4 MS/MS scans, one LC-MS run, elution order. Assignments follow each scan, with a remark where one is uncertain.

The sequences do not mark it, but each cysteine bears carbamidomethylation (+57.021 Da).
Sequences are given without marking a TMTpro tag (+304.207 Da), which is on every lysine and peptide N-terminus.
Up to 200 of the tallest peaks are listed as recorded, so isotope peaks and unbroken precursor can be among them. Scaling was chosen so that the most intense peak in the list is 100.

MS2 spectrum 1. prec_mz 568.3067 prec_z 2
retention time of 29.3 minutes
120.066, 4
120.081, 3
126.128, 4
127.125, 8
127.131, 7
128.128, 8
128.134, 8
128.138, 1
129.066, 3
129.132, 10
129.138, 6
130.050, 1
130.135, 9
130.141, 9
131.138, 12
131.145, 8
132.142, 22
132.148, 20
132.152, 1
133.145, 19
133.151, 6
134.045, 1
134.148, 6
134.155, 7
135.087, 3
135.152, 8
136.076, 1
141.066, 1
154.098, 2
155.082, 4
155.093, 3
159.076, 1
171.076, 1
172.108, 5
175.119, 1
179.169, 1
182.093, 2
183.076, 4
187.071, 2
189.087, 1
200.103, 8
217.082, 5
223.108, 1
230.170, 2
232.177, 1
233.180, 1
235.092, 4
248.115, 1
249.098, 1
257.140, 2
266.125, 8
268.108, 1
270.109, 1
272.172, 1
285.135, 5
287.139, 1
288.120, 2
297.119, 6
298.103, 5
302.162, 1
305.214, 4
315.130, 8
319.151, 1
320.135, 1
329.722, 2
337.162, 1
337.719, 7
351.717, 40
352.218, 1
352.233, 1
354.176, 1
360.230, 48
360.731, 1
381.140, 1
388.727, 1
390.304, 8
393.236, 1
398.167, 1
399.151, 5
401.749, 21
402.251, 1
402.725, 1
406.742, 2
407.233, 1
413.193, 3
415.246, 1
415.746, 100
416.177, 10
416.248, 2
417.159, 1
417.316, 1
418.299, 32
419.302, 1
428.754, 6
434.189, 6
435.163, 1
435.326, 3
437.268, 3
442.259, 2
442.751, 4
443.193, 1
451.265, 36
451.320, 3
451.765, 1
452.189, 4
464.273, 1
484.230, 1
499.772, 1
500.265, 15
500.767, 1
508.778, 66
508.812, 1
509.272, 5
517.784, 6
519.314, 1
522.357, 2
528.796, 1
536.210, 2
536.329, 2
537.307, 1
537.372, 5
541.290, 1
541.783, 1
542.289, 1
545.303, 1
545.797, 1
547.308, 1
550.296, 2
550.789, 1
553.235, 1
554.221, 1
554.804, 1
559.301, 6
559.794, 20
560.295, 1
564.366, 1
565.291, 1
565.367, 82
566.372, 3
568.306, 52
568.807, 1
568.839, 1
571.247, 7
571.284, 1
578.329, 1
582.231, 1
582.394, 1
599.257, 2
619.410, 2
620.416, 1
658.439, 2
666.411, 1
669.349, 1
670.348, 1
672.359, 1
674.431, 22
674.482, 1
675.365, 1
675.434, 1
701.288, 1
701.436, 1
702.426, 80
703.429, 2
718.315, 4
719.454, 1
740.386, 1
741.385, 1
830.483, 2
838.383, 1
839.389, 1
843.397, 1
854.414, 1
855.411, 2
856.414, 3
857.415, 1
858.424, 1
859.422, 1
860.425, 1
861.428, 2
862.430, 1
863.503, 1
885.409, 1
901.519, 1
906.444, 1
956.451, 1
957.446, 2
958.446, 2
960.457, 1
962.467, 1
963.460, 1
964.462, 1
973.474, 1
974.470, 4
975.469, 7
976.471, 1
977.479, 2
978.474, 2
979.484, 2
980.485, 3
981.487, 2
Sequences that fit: {"IFHQADT": 0.98}
Mods: only the fixed ones
Protein: Long-chain-fatty-acid--CoA ligase 6 (Acsl6, Q91WC3)
Residues: 377-383
Measured neutral mass: 1134.599 Da
Marked peaks: [(120.066, "y1 +T"), (235.092, "y2 +D"), (434.189, "y4 +QA"), (571.247, "y5 +H"), (718.315, "y6 +F"), (418.299, "b1 +I"), (565.367, "b2 +F"), (702.426, "b3 +H"), (830.483, "b4 +Q"), (415.746, "b4^2"), (901.519, "b5 +A"), (451.265, "b5^2"), (508.778, "b6^2 +D"), (217.082, "y2-18"), (288.120, "y3-18"), (416.177, "y4-18"), (417.159, "y4-17"), (553.235, "y5-18"), (554.221, "y5-17"), (701.288, "y6-17"), (406.742, "b4-18^2"), (407.233, "b4-17^2"), (442.259, "b5-18^2"), (442.751, "b5-17^2"), (499.772, "b6-18^2"), (500.265, "b6-17^2"), (390.304, "a1"), (537.372, "a2"), (674.431, "a3"), (559.301, "precursor-18^2"), (559.794, "precursor-17^2"), (568.306, "precursor^2"), (159.076, "internal-AD-28"), (172.108, "internal-QA-28"), (187.071, "internal-AD"), (200.103, "internal-QA"), (257.140, "internal-FH-28"), (266.125, "internal-HQ"), (285.135, "internal-FH"), (315.130, "internal-QAD"), (337.162, "internal-HQA"), (413.193, "internal-FHQ"), (452.189, "internal-HQAD"), (484.230, "internal-FHQA"), (120.081, "Imm-F"), (305.214, "whole tag"), (126.128, "reporter"), (127.125, "reporter"), (127.131, "reporter"), (128.128, "reporter"), (128.134, "reporter"), (128.138, "reporter"), (129.132, "reporter"), (129.138, "reporter"), (130.135, "reporter"), (130.141, "reporter"), (131.138, "reporter"), (131.145, "reporter"), (132.142, "reporter"), (132.148, "reporter"), (132.152, "reporter"), (133.145, "reporter"), (133.151, "reporter"), (134.148, "reporter"), (134.155, "reporter"), (135.152, "reporter"), (416.248, "b4^2 M+1"), (419.302, "b1 M+1"), (451.765, "b5^2 M+1"), (500.767, "b6-17^2 M+1"), (560.295, "precursor-17^2 M+1"), (566.372, "b2 M+1"), (568.807, "precursor^2 M+1"), (675.434, "a3 M+1"), (703.429, "b3 M+1")]

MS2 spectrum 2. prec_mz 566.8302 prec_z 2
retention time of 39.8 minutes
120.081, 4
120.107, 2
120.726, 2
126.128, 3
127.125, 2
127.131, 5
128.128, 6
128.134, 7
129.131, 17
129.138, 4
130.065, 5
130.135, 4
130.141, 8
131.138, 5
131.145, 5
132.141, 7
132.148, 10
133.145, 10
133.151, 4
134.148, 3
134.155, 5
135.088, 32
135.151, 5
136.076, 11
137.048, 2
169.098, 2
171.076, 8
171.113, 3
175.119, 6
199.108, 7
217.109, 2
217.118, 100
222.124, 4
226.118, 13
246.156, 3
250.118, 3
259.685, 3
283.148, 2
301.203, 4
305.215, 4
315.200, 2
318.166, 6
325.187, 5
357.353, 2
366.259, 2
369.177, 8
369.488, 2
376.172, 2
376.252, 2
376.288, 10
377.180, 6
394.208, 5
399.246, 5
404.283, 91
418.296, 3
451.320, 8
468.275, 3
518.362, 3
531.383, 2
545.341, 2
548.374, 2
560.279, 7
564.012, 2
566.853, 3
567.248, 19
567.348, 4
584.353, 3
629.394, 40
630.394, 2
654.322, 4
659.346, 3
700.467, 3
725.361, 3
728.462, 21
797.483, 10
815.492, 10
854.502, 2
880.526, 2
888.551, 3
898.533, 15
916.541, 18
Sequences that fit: {"VPQVSTPT": 0.95}
Mods: only the fixed ones
Measured neutral mass: 1131.646 Da
Marked peaks: [(217.118, "y2 +PT"), (318.166, "y3 +T"), (404.283, "b1 +V"), (629.394, "b3 +PQ"), (728.462, "b4 +V"), (815.492, "b5 +S"), (916.541, "b6 +T"), (199.108, "y2-18"), (797.483, "b5-18"), (898.533, "b6-18"), (376.288, "a1"), (700.467, "a4"), (888.551, "a6"), (226.118, "internal-PQ"), (325.187, "internal-PQV"), (305.215, "whole tag"), (126.128, "reporter"), (127.125, "reporter"), (127.131, "reporter"), (128.128, "reporter"), (128.134, "reporter"), (129.131, "reporter"), (129.138, "reporter"), (130.135, "reporter"), (130.141, "reporter"), (131.138, "reporter"), (131.145, "reporter"), (132.141, "reporter"), (132.148, "reporter"), (133.145, "reporter"), (133.151, "reporter"), (134.148, "reporter"), (134.155, "reporter"), (135.151, "reporter"), (630.394, "b3 M+1")]

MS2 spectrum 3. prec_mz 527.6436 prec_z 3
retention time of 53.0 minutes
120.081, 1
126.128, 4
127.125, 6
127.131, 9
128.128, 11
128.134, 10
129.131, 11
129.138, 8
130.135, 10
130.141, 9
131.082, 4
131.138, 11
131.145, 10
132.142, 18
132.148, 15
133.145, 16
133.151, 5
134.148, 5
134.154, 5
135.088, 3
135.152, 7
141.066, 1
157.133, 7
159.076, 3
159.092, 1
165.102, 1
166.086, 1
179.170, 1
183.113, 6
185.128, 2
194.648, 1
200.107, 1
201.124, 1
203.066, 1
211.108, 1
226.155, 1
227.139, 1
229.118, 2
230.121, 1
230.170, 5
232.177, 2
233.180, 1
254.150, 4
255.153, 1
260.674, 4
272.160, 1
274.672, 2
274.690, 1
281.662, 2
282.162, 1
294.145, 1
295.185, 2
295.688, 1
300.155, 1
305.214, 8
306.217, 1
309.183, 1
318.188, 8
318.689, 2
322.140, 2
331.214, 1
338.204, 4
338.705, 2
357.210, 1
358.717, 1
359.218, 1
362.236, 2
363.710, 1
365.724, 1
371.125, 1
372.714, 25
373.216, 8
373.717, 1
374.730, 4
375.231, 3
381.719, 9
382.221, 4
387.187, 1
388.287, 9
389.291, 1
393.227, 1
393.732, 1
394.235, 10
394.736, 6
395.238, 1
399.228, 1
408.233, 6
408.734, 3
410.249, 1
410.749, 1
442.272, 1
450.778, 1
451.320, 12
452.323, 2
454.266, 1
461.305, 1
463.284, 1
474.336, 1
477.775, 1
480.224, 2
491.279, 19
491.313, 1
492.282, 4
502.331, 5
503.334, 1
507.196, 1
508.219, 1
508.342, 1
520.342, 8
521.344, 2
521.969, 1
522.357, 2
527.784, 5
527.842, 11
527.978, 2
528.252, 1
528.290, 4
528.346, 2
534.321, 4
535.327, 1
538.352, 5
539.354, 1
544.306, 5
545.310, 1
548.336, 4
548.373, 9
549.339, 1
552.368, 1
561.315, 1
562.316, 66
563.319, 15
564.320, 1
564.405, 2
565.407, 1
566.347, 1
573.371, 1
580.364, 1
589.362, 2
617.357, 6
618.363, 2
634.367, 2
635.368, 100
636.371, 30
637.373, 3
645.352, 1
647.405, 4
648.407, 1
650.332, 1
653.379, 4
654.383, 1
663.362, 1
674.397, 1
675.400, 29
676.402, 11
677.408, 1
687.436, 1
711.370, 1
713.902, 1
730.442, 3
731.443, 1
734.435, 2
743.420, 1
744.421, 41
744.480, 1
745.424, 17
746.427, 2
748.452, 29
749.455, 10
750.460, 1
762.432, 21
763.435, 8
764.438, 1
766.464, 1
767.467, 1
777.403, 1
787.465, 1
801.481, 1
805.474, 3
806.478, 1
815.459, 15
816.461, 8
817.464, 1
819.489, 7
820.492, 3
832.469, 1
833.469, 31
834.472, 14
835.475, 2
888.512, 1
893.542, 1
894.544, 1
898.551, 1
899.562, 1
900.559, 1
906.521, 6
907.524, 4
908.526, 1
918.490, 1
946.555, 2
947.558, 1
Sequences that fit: {"GEALSALDS(-18.01)K": 0.75, "GEALSALD(-18.01)SK": 0.15}
Protein: Vesicle-trafficking protein SEC22b (Sec22b, O08547)
Residues: 160-169
Measured neutral mass: 1579.909 Da
Marked peaks (top candidate): [(451.320, "y1 +K"), (520.342, "y2 +S(-18.01)"), (260.674, "y2^2"), (635.368, "y3 +D"), (318.188, "y3^2"), (748.452, "y4 +L"), (374.730, "y4^2"), (819.489, "y5 +A"), (410.249, "y5^2"), (906.521, "y6 +S"), (362.236, "b1 +G"), (491.279, "b2 +E"), (562.316, "b3 +A"), (675.400, "b4 +L"), (762.432, "b5 +S"), (833.469, "b6 +A"), (946.555, "b7 +L"), (502.331, "y2-18"), (617.357, "y3-18"), (309.183, "y3-18^2"), (730.442, "y4-18"), (365.724, "y4-18^2"), (801.481, "y5-18"), (888.512, "y6-18"), (544.306, "b3-18"), (744.421, "b5-18"), (815.459, "b6-18"), (463.284, "a2"), (534.321, "a3"), (647.405, "a4"), (734.435, "a5"), (805.474, "a6"), (521.969, "precursor-17^3"), (131.082, "internal-SA-28"), (141.066, "internal-SA-18"), (157.133, "internal-AL-28"), (159.076, "internal-SA"), (183.113, "internal-LS-18"), (185.128, "internal-AL"), (201.124, "internal-LS"), (229.118, "internal-LD"), (254.150, "internal-ALS-18"), (272.160, "internal-ALS"), (300.155, "internal-ALD"), (387.187, "internal-SALD"), (305.214, "whole tag"), (126.128, "reporter"), (127.125, "reporter"), (127.131, "reporter"), (128.128, "reporter"), (128.134, "reporter"), (129.131, "reporter"), (129.138, "reporter"), (130.135, "reporter"), (130.141, "reporter"), (131.138, "reporter"), (131.145, "reporter"), (132.142, "reporter"), (132.148, "reporter"), (133.145, "reporter"), (133.151, "reporter"), (134.148, "reporter"), (134.154, "reporter"), (135.152, "reporter"), (230.121, "internal-LD M+1"), (255.153, "internal-ALS-18 M+1"), (306.217, "whole tag M+1"), (318.689, "y3^2 M+1"), (375.231, "y4^2 M+1"), (410.749, "y5^2 M+1"), (452.323, "y1 M+1"), (492.282, "b2 M+1"), (503.334, "y2-18 M+1"), (521.344, "y2 M+1"), (535.327, "a3 M+1"), (545.310, "b3-18 M+1"), (563.319, "b3 M+1"), (564.320, "b3 M+2"), (618.363, "y3-18 M+1"), (636.371, "y3 M+1"), (637.373, "y3 M+2"), (648.407, "a4 M+1"), (676.402, "b4 M+1"), (677.408, "b4 M+2"), (731.443, "y4-18 M+1"), (745.424, "b5-18 M+1"), (746.427, "b5-18 M+2"), (749.455, "y4 M+1"), (750.460, "y4 M+2"), (763.435, "b5 M+1"), (764.438, "b5 M+2"), (806.478, "a6 M+1"), (816.461, "b6-18 M+1"), (817.464, "b6-18 M+2"), (820.492, "y5 M+1"), (834.472, "b6 M+1"), (835.475, "b6 M+2"), (907.524, "y6 M+1"), (908.526, "y6 M+2"), (947.558, "b7 M+1")]

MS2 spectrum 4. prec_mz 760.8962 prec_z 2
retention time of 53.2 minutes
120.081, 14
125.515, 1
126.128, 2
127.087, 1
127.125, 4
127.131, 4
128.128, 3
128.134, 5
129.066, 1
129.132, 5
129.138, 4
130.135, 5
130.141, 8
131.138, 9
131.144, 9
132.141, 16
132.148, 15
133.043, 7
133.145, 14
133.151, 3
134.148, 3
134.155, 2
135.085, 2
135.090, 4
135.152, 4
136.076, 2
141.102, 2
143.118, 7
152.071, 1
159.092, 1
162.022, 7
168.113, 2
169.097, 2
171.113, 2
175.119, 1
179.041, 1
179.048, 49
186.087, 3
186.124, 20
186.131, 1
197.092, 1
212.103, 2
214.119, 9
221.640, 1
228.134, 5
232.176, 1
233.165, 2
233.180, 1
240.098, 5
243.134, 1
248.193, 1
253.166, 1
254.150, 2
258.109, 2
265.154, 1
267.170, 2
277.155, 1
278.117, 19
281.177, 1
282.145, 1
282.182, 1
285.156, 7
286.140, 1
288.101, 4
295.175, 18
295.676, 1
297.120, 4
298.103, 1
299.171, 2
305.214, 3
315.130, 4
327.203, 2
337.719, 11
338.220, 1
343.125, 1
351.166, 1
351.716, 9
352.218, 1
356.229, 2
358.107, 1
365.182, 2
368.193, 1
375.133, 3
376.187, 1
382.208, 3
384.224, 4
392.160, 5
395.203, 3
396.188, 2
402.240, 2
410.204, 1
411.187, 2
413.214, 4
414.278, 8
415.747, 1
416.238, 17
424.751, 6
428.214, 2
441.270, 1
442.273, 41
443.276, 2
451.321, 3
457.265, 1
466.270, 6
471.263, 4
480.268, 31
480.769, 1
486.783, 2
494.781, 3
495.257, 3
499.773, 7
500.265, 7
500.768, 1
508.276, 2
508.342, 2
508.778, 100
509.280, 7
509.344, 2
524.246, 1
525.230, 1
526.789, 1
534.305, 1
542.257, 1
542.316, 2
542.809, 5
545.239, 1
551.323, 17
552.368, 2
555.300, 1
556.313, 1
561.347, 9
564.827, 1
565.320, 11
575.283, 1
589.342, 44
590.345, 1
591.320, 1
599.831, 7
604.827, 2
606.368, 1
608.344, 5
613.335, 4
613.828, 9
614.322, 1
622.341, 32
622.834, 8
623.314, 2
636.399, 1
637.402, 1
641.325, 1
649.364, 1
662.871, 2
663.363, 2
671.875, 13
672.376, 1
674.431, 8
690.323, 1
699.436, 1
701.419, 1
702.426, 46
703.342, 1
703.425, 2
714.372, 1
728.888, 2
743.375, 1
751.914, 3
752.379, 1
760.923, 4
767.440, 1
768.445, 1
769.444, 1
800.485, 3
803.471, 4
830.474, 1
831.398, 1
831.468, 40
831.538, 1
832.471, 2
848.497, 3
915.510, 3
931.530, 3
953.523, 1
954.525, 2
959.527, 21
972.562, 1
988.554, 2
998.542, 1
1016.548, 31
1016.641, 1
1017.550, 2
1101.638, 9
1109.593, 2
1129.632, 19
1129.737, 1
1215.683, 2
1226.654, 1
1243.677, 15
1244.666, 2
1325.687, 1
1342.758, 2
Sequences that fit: {"HFIEQGINVC": 0.99}
Mods: only the fixed ones
Protein: Aspartate aminotransferase, mitochondrial (Got2, P05202)
Residues: 263-272
Measured neutral mass: 1519.778 Da
Marked peaks: [(179.048, "y1 +C"), (278.117, "y2 +V"), (392.160, "y3 +N"), (690.323, "y6 +QGI"), (442.273, "b1 +H"), (589.342, "b2 +F"), (702.426, "b3 +I"), (831.468, "b4 +E"), (959.527, "b5 +Q"), (480.268, "b5^2"), (1016.548, "b6 +G"), (508.778, "b6^2"), (1129.632, "b7 +I"), (565.320, "b7^2"), (1243.677, "b8 +N"), (622.341, "b8^2"), (671.875, "b9^2 +V"), (375.133, "y3-17"), (545.239, "y5-17"), (471.263, "b5-18^2"), (998.542, "b6-18"), (499.773, "b6-18^2"), (500.265, "b6-17^2"), (556.313, "b7-18^2"), (1226.654, "b8-17"), (613.335, "b8-18^2"), (613.828, "b8-17^2"), (662.871, "b9-18^2"), (663.363, "b9-17^2"), (414.278, "a1"), (561.347, "a2"), (674.431, "a3"), (803.471, "a4"), (931.530, "a5"), (988.554, "a6"), (1101.638, "a7"), (1215.683, "a8"), (752.379, "precursor-17^2"), (143.118, "internal-GI-28"), (171.113, "internal-GI"), (186.087, "internal-QG"), (186.124, "internal-NV-28"), (214.119, "internal-NV"), (228.134, "internal-IN"), (240.098, "internal-EQ-18"), (243.134, "internal-IE"), (258.109, "internal-EQ"), (285.156, "internal-GIN"), (297.120, "internal-EQG-18"), (299.171, "internal-QGI"), (315.130, "internal-EQG"), (327.203, "internal-INV"), (384.224, "internal-GINV"), (413.214, "internal-QGIN"), (428.214, "internal-IEQG"), (120.081, "Imm-F"), (133.043, "Imm-C(cam)"), (305.214, "whole tag"), (126.128, "reporter"), (127.125, "reporter"), (127.131, "reporter"), (128.128, "reporter"), (128.134, "reporter"), (129.132, "reporter"), (129.138, "reporter"), (130.135, "reporter"), (130.141, "reporter"), (131.138, "reporter"), (131.144, "reporter"), (132.141, "reporter"), (132.148, "reporter"), (133.145, "reporter"), (133.151, "reporter"), (134.148, "reporter"), (134.155, "reporter"), (135.152, "reporter"), (443.276, "b1 M+1"), (480.769, "b5^2 M+1"), (500.768, "b6-17^2 M+1"), (509.280, "b6^2 M+1"), (590.345, "b2 M+1"), (672.376, "b9^2 M+1"), (703.425, "b3 M+1"), (832.471, "b4 M+1"), (1017.550, "b6 M+1")]

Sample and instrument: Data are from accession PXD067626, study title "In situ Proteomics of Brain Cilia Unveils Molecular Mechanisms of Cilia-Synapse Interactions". This sample is of Mus musculus origin. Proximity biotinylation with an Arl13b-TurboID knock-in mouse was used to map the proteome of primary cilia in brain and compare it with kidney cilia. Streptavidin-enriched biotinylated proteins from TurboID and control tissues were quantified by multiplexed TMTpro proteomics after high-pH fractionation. Recorded for this sample: extract: streptavidin-enriched biotinylated proteins; fraction: fraction 5. Proteolysis: trypsin. Tandem mass spectra were obtained by HCD.